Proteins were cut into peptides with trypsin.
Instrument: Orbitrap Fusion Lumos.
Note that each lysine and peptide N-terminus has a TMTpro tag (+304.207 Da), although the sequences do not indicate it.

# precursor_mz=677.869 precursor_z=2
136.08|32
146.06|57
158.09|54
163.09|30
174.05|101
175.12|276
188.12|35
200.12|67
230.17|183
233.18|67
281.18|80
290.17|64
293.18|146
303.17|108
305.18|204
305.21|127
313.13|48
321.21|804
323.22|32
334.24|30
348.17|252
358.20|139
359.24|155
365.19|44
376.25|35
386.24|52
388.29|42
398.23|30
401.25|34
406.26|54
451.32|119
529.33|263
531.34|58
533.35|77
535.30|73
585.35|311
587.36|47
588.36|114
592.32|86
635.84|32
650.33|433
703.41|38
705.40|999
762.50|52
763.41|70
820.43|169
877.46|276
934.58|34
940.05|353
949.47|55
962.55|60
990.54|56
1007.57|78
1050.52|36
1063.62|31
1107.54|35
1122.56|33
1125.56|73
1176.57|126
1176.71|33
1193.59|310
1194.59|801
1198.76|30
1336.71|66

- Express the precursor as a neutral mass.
  Evaluating 2 × (m/z − 1.00728) gives 1353.723 Da.

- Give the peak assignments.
  158.09 = y1-NH3+, 175.12 = y1+, 305.21 = cleaved tag, 348.17 = y2-NH3+, 365.19 = y2+, 406.26 = b1+, 535.30 = b2+, 592.32 = y5+, 650.33 = b3+, 705.40 = y6+, 763.41 = b4+, 820.43 = b5+, 877.46 = b6+, 949.47 = y8+, 962.55 = a7+, 990.54 = b7+

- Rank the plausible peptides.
  #1 TEDIGGLW[+3.9949]R (confidence 0.90)